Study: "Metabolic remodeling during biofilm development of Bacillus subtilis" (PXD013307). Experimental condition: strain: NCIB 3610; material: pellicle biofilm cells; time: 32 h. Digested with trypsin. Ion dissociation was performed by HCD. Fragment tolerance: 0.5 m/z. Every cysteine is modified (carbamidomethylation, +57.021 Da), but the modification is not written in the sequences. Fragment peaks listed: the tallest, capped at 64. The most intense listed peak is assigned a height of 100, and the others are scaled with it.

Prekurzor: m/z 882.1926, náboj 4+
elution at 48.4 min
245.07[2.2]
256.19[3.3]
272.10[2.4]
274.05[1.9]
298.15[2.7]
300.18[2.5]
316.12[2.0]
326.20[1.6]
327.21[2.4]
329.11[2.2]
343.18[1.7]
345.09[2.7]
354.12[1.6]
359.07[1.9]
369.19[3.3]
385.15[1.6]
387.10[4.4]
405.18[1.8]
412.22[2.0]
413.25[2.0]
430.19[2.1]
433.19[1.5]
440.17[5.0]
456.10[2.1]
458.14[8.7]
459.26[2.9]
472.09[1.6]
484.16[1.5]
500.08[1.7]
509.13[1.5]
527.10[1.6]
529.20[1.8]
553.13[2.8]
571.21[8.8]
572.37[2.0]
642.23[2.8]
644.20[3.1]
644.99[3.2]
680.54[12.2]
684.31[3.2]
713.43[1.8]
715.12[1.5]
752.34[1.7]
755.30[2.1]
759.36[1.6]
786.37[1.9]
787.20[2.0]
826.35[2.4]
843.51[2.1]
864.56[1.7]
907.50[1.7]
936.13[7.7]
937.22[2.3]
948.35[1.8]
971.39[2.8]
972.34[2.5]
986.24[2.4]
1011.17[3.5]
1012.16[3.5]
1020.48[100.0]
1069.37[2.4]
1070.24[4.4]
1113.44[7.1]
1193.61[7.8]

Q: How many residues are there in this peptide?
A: Length: 35 residues.

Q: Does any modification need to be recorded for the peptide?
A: No reportable modification.

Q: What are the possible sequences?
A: ALDSAIIAAADECSVPAGGALAVDRHEFAASVTNR
ID confidence: 99%

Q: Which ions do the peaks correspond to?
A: 245.07 y4++, 300.18 b3, 369.19 b4-H2O, 387.10 b4, 430.19 a5, 440.17 b5-H2O, 458.14 b5, 459.26 b5 iso1, 553.13 b6-H2O, 571.21 b6, 572.37 b6 iso1, 680.54 y20+++, 684.31 b7, 755.30 b8, 826.35 b9, 843.51 y15++, 936.13 y18++, 971.39 y19++, 1020.48 y20++

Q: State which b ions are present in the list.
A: b3, b4, b5, b6, b7, b8 and b9.

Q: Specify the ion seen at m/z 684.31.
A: The ion observed at m/z 684.31 is b7. It represents the first 7 residues (ALDSAII), charge 1+.